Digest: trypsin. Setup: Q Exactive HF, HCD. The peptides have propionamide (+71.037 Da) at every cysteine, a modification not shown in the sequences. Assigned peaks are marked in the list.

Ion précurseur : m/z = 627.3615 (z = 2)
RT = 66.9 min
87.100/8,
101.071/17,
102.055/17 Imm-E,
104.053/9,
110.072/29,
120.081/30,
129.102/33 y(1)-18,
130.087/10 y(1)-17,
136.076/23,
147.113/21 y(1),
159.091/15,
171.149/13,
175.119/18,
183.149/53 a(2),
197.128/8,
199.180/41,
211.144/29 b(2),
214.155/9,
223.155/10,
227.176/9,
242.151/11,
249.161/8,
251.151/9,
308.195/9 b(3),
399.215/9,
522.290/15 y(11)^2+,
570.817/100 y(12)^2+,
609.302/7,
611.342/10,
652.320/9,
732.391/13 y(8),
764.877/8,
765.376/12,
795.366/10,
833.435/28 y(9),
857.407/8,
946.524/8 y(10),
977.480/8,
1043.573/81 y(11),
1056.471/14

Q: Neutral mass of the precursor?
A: 1252.708 Da, where the mass equals 2 times (m/z − 1.00728).

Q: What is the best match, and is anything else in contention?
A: LPPITGGASELAK, probability 99%

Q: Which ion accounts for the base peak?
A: Assignment for m/z 570.817: y(12)^2+, i.e. the last 12 residues (PPITGGASELAK), charge 2+.